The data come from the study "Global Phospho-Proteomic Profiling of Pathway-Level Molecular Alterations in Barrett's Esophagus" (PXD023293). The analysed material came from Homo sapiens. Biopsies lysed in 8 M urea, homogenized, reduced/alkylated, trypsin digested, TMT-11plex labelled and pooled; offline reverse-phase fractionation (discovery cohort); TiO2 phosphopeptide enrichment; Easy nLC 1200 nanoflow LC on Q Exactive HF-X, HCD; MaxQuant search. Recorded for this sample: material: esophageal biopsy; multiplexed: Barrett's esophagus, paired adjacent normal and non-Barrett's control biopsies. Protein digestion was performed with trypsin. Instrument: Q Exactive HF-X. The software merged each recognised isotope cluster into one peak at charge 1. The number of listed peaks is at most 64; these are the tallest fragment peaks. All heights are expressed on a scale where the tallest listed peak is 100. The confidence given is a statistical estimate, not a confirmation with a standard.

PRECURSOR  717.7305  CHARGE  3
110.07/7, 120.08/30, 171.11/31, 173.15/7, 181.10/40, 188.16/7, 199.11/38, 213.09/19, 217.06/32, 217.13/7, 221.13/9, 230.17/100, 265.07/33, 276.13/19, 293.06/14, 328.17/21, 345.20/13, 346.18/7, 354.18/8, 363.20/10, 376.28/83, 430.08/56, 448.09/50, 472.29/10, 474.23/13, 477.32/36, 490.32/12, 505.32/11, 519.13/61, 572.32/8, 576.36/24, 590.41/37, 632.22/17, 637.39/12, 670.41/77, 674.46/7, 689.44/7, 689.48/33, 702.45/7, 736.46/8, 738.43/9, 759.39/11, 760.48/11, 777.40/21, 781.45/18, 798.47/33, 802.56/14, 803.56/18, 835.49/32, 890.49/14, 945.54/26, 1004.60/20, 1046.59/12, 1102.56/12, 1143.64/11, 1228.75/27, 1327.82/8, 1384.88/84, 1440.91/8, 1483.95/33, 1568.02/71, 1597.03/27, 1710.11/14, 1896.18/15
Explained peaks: 376.28 is y1 +K[+229.1629], 490.32 is y2 +N, 637.39 is y3 +F, 738.43 is y4 +T, 835.49 is y5 +P, 472.29 is b2 +[+229.1629]-LE, 777.40 is b5 +MSS, 890.49 is b6 +L, 1102.56 is b8 +PD, 759.39 is b5-H2O, 120.08 is Imm-F, 230.17 is tag ion
Top hit: [+229.1629]-LEMSSLPDLTPTFNK[+229.1629]
Est. probability: 99%
Chemical formula: C91[13C]8H161N19[15N]2O29S
Calculated monoisotopic mass: 2150.1699 Da
Error: -0.1 ppm
Explained intensity: 22%
Cleavages seen: 9 of 14
Source protein: Laminin subunit beta-3 (LAMB3, Q13751)
Residues: 772-786
Organism: Homo sapiens
Stretches of unproven order: L1-E2, M3-S5, P7-D8, L9-T10